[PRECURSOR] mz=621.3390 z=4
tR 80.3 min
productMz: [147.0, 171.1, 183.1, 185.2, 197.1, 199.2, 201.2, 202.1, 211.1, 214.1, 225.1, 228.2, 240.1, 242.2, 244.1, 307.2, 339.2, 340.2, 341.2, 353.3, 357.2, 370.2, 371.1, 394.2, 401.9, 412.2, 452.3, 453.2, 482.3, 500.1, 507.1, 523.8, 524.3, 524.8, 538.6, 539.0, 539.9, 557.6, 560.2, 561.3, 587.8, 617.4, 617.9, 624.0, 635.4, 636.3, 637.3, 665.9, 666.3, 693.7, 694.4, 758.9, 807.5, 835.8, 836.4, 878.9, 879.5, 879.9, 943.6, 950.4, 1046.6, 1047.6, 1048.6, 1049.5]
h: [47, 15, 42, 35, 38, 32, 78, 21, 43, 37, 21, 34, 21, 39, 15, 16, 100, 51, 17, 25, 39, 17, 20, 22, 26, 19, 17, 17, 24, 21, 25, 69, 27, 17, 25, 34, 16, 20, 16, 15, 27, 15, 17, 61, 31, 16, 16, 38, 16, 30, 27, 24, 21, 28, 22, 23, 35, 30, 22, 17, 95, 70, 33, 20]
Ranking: {"EVQLQQSGPELVKPGASVKISC[+57.0215]K": "50%", "EVQLQQSGPELVKPGASVKLSC[+57.0215]K": "50%"}
Mass alone cannot separate the I and L versions.
Labelled peaks, assuming the first: 147.0 = y1, 201.2 = a2, 211.1 = b2-H2O, 307.2 = y2, 339.2 = b3-H2O, 357.2 = b3, 394.2 = y3, 452.3 = b4-H2O, 507.1 = y4, 523.8 = y10 2+, 538.6 = y15 3+, 557.6 = y16 3+, 587.8 = y11 2+, 635.4 = y5, 636.3 = y5 isotope, 637.3 = y12 2+, 694.4 = y13 2+, 835.8 = y16 2+, 879.5 = y17 2+, 950.4 = b9-NH3, 1046.6 = y10, 1047.6 = y10 isotope

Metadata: Origin (species): Mus musculus. The peptides result from digestion with trypsin. Fragment masses are of low resolution, good to about 0.5 m/z.